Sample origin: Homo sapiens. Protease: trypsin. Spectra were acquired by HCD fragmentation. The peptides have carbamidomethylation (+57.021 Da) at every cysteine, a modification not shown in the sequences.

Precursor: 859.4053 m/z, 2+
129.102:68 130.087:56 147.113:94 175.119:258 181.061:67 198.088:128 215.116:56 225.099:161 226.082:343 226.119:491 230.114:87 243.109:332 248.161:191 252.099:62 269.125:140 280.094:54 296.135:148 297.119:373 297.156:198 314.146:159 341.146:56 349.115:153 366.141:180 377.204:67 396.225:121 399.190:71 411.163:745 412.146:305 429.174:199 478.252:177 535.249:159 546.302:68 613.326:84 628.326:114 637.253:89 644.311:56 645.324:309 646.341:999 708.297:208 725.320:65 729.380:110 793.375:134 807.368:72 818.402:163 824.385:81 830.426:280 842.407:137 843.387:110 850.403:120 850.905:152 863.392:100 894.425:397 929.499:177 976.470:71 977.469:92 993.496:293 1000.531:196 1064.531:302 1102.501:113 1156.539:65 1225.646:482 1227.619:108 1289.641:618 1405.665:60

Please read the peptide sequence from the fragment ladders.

The neutral mass is 1716.796 Da for the 2+ precursor at m/z 859.4053.

From the C-terminus, the y series, with water plus one proton (19.018) as its origin:
y1 147.113: +128.095 = K
y2 248.161: +101.048 = T
y3 377.204: +129.043 = E
y4 478.252: +101.048 = T
y6 646.341: +168.089 = a gap (could be A + P, in either order)
y7 793.375: +147.034 = M(+15.99)
y8 894.425: +101.050 = T
y9 993.496: +99.071 = V
y10 1064.531: +71.035 = A
y12 1289.641: +225.110 = a gap (could be P + Q, in either order)
Difference between MH+ and the last y ion: 428.16 = unidentified residues

b ions in order from the N-terminus, measured from a proton (1.007):
b2 243.109: +242.102 = a gap (could be N + Q, in either order)
b3 314.146: +71.037 = A
b4 429.174: +115.028 = D
b 725.320: +296.146 = unidentified residues
b 824.385: +99.065 = V

These singly charged ions give only part of the sequence: <gap 242.102>AD<gap 225.110>AVTM[+15.9949]<gap 168.089>TETK.

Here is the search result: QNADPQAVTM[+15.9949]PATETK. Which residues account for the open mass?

Gap 242.102 -> QN (242.102)
Gap 225.110 -> PQ (225.111)
Gap 168.089 -> PA (168.090)
The peptide's calculated mass is 1716.799 Da.

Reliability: 0.99
Matched peaks:
129.10	y1-H2O
130.09	y1-NH3
147.11	y1
215.12	a2
225.10	b2-H2O
226.08	b2-NH3
226.12	internal PQ
243.11	b2
248.16	y2
296.14	b3-H2O
297.12	b3-NH3
297.16	internal PQA
314.15	b3
341.15	internal DPQ
377.20	y3
396.23	internal PQAV
399.19	internal PATE
411.16	b4-H2O
412.15	b4-NH3
429.17	b4
478.25	y4
613.33	y12-CH4SO^2
628.33	y6-H2O
637.25	b6-NH3
644.31	internal PQAVTM[+15.9949]
645.32	y12^2
646.34	y6
708.30	b7-NH3
725.32	b7
729.38	y7-CH4SO
793.38	y7
807.37	b8-NH3
824.39	b8
830.43	y8-CH4SO
850.40	parent-H2O^2
850.91	parent-H2O^2 13C
894.43	y8
929.50	y9-CH4SO
976.47	y9-NH3
993.50	y9
1000.53	y10-CH4SO
1064.53	y10
1225.65	y12-CH4SO
1289.64	y12